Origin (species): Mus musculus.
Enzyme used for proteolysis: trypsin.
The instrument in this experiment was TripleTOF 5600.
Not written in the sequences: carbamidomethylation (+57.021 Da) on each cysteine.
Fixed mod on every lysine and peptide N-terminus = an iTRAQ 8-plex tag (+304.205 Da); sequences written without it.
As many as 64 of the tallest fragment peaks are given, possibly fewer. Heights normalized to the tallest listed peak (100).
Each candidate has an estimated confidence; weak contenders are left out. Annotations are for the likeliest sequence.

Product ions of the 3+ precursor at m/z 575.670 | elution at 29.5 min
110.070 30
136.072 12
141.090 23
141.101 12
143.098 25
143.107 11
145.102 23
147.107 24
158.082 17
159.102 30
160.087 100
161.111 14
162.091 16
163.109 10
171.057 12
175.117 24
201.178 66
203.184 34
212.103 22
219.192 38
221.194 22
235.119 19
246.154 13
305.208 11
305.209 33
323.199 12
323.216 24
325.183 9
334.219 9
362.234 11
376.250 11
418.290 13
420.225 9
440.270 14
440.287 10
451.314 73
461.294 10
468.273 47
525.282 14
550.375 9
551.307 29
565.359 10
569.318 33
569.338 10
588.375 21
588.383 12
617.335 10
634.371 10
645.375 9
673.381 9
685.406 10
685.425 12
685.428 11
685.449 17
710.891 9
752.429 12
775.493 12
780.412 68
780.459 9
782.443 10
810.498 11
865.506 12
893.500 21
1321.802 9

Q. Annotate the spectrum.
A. 451.31 is y1+ +K, 588.38 is y2+ +H, 685.43 is y3+ +P, 468.27 is b1+ +Y, 569.32 is b2+ +T, 780.41 is b4+ +PN, 893.50 is b5+ +I, 551.31 is b2-H2O+, 440.29 is a1+, 865.51 is a5+, 325.18 is int(PNI), 110.07 is imm. H, 305.21 is cleaved tag

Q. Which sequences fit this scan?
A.
- YTPNIFPHK (confident)

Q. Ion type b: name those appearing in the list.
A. b1, b2, b4 and b5.

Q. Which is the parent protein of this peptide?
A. Inorganic pyrophosphatase 2, mitochondrial (Ppa2, Q91VM9), residues 123 to 131.

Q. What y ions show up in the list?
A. y1, y2 and y3.

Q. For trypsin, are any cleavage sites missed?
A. No site was missed.